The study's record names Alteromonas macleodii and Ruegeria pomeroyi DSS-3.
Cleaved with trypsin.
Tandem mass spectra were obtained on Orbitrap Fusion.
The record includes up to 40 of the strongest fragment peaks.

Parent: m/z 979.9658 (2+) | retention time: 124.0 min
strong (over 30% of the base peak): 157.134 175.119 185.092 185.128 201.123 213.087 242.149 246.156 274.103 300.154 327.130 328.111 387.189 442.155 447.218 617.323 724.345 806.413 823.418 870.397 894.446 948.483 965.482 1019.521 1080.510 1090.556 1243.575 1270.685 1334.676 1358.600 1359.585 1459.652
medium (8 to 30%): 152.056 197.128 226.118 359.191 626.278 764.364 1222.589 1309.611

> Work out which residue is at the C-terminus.
The residue is arginine (R).

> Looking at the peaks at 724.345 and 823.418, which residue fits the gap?
For a gap of 99.073, the match is valine (V), with residue mass 99.068.

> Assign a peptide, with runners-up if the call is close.
ITDGLTDYDAAVAFMEAR
Assignment confidence: near certain, 99%
Competing matches: none in contention

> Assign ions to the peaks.
175.119 y1, 197.128 b2-H2O, 242.149 internal-AAV, 246.156 y2, 274.103 internal-TDG, 359.191 a4, 387.189 b4, 724.345 y6, 823.418 y7, 894.446 y8, 965.482 y9, 1080.510 y10, 1243.575 y11, 1358.600 y12, 1459.652 y13

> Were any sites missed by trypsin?
No missed sites.

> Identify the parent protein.
Octanoyltransferase (lipB, Q5LTM4, Ruegeria pomeroyi), residues 5 to 22.